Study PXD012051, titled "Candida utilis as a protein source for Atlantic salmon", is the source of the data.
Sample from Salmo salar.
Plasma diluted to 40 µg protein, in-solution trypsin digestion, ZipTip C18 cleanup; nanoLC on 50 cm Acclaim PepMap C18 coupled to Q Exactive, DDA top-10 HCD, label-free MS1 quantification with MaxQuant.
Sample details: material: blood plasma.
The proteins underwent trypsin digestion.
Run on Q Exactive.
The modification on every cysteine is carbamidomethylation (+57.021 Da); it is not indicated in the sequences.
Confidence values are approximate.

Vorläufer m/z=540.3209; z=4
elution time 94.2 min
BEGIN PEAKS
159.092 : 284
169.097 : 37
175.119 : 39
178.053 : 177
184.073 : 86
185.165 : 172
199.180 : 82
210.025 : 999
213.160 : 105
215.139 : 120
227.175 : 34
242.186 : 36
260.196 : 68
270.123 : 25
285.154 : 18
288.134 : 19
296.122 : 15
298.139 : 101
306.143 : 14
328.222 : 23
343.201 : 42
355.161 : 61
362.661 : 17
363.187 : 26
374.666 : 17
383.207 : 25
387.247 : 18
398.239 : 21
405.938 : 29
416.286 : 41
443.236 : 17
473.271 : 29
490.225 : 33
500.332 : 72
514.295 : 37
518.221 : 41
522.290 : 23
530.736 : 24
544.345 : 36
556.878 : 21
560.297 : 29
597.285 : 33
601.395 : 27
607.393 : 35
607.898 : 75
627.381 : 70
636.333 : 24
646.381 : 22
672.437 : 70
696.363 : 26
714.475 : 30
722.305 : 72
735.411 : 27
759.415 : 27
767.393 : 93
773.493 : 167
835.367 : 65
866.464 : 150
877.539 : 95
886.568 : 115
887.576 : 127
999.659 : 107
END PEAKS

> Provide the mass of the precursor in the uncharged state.
2157.254 Da, where the mass equals 4 times (m/z − 1.00728).

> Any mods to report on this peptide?
No, none to report.

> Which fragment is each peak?
y2 +LK 260.196, y4 +GV 416.286, y5 +Q 544.345, y6 +K 672.437, y7 +T 773.493, y7++ 387.247, y8 +L 886.568, y9 +I 999.659, y9++ 500.332, y10++ +I 556.878, y11++ +T 607.393, b2 +LK 242.186, b7 759.415, b5-NH3 522.290, b13-NH3++ 735.411, int. QGV 285.154, int. PAE 298.139, int. TII 328.222, int. PAEG 355.161, int. QGVL 398.239, int. PAEGY 518.221, immonium W 159.092, y8 13C 887.576

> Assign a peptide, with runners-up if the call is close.
1) LKPAEGYWTIILTKQGVLK: 99%

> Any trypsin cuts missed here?
1, C-terminal to K14.

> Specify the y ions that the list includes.
y2, y4, y5, y6, y7, y8, y9, y10 and y11.

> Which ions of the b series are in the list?
b2 and b7.